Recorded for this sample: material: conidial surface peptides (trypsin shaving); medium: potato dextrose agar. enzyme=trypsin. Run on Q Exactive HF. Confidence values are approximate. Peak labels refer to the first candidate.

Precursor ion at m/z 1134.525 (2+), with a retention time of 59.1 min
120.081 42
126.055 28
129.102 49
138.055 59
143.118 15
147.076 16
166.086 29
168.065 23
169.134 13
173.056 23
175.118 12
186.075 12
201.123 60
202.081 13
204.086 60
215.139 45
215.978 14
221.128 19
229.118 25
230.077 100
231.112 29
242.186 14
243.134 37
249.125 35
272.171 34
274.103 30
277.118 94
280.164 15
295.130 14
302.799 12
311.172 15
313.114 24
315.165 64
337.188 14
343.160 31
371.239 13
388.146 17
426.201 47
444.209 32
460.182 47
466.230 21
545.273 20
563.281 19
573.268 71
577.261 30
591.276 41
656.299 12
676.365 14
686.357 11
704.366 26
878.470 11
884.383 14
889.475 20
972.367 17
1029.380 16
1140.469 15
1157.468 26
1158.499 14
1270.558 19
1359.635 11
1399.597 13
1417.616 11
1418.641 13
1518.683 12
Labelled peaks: y1 +F = 166.086 | y2 +E = 295.130 | b2 +DG = 173.056 | b3 +G = 230.077 | b4 +I = 343.160 | b5 +T = 444.209 | b6 +F = 591.276 | b7 +I = 704.366 | b9 +KG = 889.475 | y2-H2O = 277.118 | b5-H2O = 426.201 | b6-H2O = 573.268 | b7-H2O = 686.357 | a3 = 202.081 | a4 = 315.165 | a6 = 563.281 | a7 = 676.365 | int(SAD) = 274.103 | int(NSAD) = 388.146 | immonium F = 120.081
Leading candidate: DGGITFIKGPSGNDGGNSADIEF
Confidence: 0.90
Modifications: none
Elemental formula: C97H146N26O37
Share of listed intensity explained: 42%
Bond coverage: 9 of 22
Order not shown by the fragments: D1-G2, K8-G9, P10-I21